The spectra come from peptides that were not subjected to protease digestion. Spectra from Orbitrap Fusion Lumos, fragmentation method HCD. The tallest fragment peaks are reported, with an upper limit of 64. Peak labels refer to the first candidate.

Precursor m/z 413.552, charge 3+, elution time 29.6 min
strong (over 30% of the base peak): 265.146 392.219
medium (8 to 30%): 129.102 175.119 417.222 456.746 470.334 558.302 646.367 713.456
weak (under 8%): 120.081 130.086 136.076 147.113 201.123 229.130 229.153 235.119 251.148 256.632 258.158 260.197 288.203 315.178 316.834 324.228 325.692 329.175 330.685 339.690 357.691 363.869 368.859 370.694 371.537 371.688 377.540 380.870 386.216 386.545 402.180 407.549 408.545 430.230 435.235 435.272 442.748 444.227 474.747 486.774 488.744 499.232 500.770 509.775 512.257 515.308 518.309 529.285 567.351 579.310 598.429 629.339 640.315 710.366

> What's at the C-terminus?
Residue: arginine (R).

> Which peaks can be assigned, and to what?
120.081 imm. F, 175.119 y1, 256.632 b4-NH3 2+, 265.146 b4 2+, 288.203 y2, 329.175 b5 2+, 392.219 p-CH4SO 3+, 407.549 p-H2O 3+, 435.272 y3, 512.257 b4-NH3, 518.309 y4-CH4SO, 529.285 b4, 640.315 b5-NH3, 646.367 y5-CH4SO, 710.366 y5

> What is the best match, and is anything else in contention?
RRTDQM[Oxidation]FLR 99%

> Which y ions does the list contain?
y1, y2, y3 and y5.

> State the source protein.
Protein phosphatase 1F (PPM1F, P49593), residues 236 to 244.

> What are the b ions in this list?
b4 and b5.